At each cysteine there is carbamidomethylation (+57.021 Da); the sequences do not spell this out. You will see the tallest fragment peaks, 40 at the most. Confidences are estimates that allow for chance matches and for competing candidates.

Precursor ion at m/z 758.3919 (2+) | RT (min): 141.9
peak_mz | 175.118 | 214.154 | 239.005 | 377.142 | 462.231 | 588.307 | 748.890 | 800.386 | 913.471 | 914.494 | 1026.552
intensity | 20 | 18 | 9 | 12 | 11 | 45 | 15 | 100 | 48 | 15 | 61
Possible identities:
- FGDGILLPDGQLDR 0.90
Mods: none; Elemental formula: C67H106N18O22; Theoretical neutral mass: 1514.7729 Da; Mass error: -2.4 ppm; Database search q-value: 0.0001; Protein match: Dephospho-CoA kinase (coaE, Q9HVP8); Location: 56-69; Protein's organism: Pseudomonas aeruginosa; Stretches of unproven order: F1-G4, P8-D9, G10-D13
Peak identities: 800.386 (y(7)), 1026.552 (y(9)), 913.471 (y(8)), 588.307 (y(5)), 175.118 (y(1)), 377.142 (b(4))

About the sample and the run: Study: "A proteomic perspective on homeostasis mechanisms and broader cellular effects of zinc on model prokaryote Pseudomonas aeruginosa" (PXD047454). The origin of the sample is Pseudomonas aeruginosa PAO1. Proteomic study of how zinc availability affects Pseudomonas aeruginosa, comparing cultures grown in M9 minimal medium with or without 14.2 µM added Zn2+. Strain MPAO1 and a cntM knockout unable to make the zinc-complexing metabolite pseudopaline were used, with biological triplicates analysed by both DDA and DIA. Sample conditions: material: cells; medium: M9 minimal medium; time: 16 h (mid-log phase). The peptides result from digestion with trypsin. What were the spectra measured on? Q Exactive.